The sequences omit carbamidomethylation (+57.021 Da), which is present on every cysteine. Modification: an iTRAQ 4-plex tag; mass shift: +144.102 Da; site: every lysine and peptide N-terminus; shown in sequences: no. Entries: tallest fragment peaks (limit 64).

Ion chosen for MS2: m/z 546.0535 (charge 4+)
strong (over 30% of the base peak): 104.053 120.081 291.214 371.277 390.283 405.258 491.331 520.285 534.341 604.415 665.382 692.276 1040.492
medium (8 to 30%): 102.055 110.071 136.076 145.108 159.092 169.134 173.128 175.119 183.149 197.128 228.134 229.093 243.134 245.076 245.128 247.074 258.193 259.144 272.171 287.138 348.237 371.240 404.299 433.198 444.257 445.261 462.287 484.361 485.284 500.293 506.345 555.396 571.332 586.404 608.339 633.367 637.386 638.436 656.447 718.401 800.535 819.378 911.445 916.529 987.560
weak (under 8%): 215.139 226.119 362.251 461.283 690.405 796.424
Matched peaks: [(291.214, "y1"), (390.283, "y2"), (491.331, "y3"), (604.415, "y4"), (800.535, "y6"), (258.193, "b1"), (371.277, "b2"), (534.341, "b3"), (665.382, "b4"), (796.424, "b5"), (911.445, "b6"), (1040.492, "b7"), (586.404, "y4-H2O"), (506.345, "a3"), (637.386, "a4"), (169.134, "internal PV-CO"), (197.128, "internal PV"), (215.139, "internal LT"), (228.134, "internal IN"), (229.093, "internal NN"), (243.134, "internal EI"), (245.076, "internal DE"), (247.074, "internal MD"), (102.055, "E immonium"), (104.053, "M immonium"), (136.076, "Y immonium"), (145.108, "intact tag")]
Best candidate: ILYMMDEINNPVLTVK
How sure: very high
PTMs: only the fixed ones; Explained intensity: 58%; Neutral mass: 2180.185 Da

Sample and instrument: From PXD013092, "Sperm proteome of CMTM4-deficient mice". This sample is of Mus musculus origin. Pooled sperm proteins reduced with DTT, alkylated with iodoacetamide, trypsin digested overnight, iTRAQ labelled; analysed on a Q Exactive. Conditions of this sample: material: sperm; itraq mix: Cmtm4 knockout and wild type. The peptides result from digestion with trypsin. MS instrument: Q Exactive.